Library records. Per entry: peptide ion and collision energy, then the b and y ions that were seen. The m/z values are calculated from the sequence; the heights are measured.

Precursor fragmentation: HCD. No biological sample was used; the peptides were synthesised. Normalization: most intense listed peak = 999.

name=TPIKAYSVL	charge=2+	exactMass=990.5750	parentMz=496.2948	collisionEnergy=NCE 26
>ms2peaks
860.49 / 999 = b8
132.10 / 942 = y1
761.42 / 814 = b7
445.77 / 509 = y8(2+)
793.48 / 245 = y7
231.17 / 212 = y2
430.75 / 181 = b8(2+)
680.40 / 165 = y6
199.11 / 138 = b2
674.39 / 134 = b6
381.21 / 119 = b7(2+)
890.53 / 106 = y8
511.32 / 66 = b5
440.29 / 51 = b4
312.19 / 50 = b3
318.20 / 29 = y3

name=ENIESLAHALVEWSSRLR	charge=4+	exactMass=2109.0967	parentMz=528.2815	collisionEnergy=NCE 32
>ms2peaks
542.30 / 999 = y14(3+)
608.84 / 843 = y10(2+)
712.89 / 680 = y12(2+)
677.37 / 592 = y11(2+)
451.92 / 528 = y11(3+)
585.32 / 446 = y15(3+)
475.60 / 364 = y12(3+)
812.95 / 362 = y14(2+)
573.32 / 341 = y9(2+)
513.29 / 228 = y13(3+)
402.73 / 197 = y6(2+)
244.09 / 173 = b2
877.47 / 169 = y15(2+)
516.78 / 146 = y8(2+)
769.43 / 145 = y13(2+)
623.01 / 136 = y16(3+)
175.12 / 62 = y1
804.45 / 56 = y6
467.25 / 52 = y7(2+)
589.31 / 22 = b11(2+)
288.20 / 19 = y2
357.18 / 18 = b3
933.49 / 14 = y7
618.37 / 12 = y5
309.69 / 12 = y5(2+)

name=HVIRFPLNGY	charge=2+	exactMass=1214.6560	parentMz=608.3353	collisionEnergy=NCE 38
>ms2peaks
979.54 / 999 = y8
182.08 / 883 = y1
1078.60 / 685 = y9
237.13 / 596 = b2
375.72 / 301 = b6(2+)
327.20 / 220 = b5(2+)
506.32 / 212 = b4
653.39 / 183 = b5
489.29 / 178 = b8(2+)
563.28 / 178 = y5
239.10 / 169 = y2
863.53 / 155 = b7
866.45 / 152 = y7
977.57 / 116 = b8
432.27 / 107 = b7(2+)
710.35 / 77 = y6
350.22 / 63 = b3
353.15 / 62 = y3
517.80 / 50 = b9(2+)
1034.59 / 49 = b9